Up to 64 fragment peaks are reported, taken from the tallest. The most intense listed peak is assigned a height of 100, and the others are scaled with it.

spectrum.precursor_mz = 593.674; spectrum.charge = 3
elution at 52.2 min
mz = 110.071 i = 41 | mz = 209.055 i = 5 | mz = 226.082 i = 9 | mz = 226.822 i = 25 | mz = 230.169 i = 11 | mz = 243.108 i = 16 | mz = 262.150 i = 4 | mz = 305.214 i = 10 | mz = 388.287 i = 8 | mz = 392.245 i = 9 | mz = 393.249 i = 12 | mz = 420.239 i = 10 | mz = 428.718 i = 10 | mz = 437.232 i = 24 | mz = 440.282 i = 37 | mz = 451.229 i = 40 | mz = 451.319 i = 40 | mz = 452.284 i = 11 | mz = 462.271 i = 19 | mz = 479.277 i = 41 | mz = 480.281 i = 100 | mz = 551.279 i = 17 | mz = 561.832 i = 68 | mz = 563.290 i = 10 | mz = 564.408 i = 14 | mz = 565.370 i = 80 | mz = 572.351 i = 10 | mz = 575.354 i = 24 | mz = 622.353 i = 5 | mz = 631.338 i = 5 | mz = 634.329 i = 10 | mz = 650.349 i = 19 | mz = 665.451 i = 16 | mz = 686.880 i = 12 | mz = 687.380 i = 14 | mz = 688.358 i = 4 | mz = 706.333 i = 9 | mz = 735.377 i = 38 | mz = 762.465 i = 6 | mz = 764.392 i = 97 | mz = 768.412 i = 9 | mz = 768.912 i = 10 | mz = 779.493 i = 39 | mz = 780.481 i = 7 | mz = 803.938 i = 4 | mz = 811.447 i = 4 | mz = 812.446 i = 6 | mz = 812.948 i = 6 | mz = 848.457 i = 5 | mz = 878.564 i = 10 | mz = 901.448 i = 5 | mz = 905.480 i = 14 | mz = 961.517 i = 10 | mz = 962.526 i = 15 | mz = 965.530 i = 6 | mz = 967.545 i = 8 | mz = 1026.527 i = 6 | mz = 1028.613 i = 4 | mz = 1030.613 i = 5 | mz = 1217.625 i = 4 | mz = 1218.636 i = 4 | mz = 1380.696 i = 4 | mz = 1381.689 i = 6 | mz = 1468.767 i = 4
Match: [+304.2071]-DMVNHVNTLK[+304.2071]
Confidence: 99%
Also possible: none
Mods: a TMTpro tag on the N-terminus and a TMTpro tag on K10
Formula: C65[13C]14H133N17[15N]4O22S
Calculated monoisotopic mass: 1778.0006 Da
Matched intensity: 34%
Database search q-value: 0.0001
Source protein: Uncharacterized protein (Bd0173, Q6MRB7)
Protein positions: 344-353
Taxon: Bdellovibrio bacteriovorus
Precursor neutral mass: 1778.000 Da
Order not fixed by the main ion series: none
Peak annotations:
y1+ 451.319
y2+ 564.408
y3+ 665.451
y4+ 779.493
y5+ 878.564
b1+ 420.239
b2+ 551.279
b3+ 650.349
b4+ 764.392
b5+ 901.448
b5++ 451.229
y4-NH3+ 762.465
a1+ 392.245
a3+ 622.353
Imm-H 110.071
intact tag 305.214

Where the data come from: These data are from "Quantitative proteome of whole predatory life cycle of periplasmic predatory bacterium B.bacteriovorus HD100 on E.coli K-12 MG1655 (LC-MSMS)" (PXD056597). Taxonomy: Bdellovibrio bacteriovorus HD100. Experimental condition: strain: HD100 and K-12 MG1655; material: cell pellet; genotype: wild type; medium: Ca/HEPES buffer. Proteins were cut into peptides with trypsin. Data were collected on Orbitrap Fusion Lumos.